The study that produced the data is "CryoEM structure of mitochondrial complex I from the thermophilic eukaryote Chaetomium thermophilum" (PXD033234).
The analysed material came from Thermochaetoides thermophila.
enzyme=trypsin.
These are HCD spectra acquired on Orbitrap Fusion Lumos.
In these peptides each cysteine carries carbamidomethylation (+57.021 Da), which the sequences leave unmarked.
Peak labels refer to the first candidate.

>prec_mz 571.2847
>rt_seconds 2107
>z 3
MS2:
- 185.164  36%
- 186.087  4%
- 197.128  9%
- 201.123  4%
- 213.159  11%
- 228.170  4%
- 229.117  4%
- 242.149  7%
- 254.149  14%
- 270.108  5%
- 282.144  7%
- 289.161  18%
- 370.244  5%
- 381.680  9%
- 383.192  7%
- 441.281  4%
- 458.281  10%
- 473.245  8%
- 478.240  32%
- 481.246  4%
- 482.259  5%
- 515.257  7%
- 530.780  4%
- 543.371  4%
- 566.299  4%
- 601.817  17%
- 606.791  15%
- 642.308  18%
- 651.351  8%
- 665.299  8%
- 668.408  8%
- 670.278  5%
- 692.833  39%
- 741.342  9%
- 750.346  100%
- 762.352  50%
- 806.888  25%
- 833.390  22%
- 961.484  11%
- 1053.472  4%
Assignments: y13++ 750.346, y12++ 692.833, a2 185.164, y7++ 478.240, y14++ 806.888, y11++ 642.308, y10++ 606.791, b2 213.159, y13-H2O++ 741.342, b5-H2O 482.259, internal LD-CO 201.123, y8-NH3 1053.472, internal LD 229.117, internal AN 186.087
Best candidate: VLDTAAADYANEFRR
Assignment confidence: strong, 90%
Mods: none
Molecular formula: C74H114N22O25
Monoisotopic mass: 1710.8325 Da
Mass error: -0.2 ppm
Bonds covered: 6 of 14
Taxon: Chaetomium thermophilum